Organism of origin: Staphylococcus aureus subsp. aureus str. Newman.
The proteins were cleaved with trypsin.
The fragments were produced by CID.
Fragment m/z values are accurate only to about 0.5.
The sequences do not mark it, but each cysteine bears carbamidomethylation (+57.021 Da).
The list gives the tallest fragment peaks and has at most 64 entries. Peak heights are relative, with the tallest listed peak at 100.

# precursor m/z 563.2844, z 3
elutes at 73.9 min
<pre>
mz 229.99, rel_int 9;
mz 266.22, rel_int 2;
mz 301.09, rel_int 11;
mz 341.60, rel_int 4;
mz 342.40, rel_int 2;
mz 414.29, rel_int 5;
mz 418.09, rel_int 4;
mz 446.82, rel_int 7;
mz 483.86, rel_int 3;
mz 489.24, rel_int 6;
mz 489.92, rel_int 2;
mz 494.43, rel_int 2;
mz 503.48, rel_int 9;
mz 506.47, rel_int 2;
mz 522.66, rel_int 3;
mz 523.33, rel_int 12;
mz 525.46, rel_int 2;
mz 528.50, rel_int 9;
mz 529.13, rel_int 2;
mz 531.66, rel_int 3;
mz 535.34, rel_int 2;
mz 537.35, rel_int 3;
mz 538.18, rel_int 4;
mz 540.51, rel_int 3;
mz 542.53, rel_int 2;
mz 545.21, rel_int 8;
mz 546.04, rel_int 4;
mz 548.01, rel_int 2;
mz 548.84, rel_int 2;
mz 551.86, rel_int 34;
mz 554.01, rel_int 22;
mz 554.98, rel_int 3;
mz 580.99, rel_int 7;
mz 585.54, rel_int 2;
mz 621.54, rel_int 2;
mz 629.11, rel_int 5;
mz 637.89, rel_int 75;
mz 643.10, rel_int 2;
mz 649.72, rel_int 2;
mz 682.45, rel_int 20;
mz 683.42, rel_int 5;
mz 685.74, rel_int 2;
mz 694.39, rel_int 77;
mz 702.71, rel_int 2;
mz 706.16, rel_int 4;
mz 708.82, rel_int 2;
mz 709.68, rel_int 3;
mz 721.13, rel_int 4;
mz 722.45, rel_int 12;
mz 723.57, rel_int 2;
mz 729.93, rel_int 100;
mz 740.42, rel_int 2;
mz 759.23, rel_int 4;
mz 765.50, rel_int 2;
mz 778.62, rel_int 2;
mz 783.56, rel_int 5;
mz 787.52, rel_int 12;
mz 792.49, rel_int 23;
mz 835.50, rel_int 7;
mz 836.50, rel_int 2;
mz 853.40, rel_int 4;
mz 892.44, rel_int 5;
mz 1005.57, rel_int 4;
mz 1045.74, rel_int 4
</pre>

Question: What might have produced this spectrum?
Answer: NDALNDPLITDDHVK[+8.0142]
Probability correct: 99%

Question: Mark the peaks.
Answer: b2 (229.99) | b3 (301.09) | b4 (414.29) | b9(2+) (483.86) | y4 (506.47) | y9(2+) (523.33) | b5 (528.50) | y10(2+) (580.99) | y5 (621.54) | y11(2+) (637.89) | y12(2+) (694.39) | y6 (722.45) | y6 M+1 (723.57) | y13(2+) (729.93) | b7 (740.42) | y14(2+) (787.52) | b8 (853.40) | y9 (1045.74)

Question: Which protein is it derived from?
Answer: Phosphoribosylaminoimidazole-succinocarboxamide synthase (purC, A6QFS5), residues 121 to 135.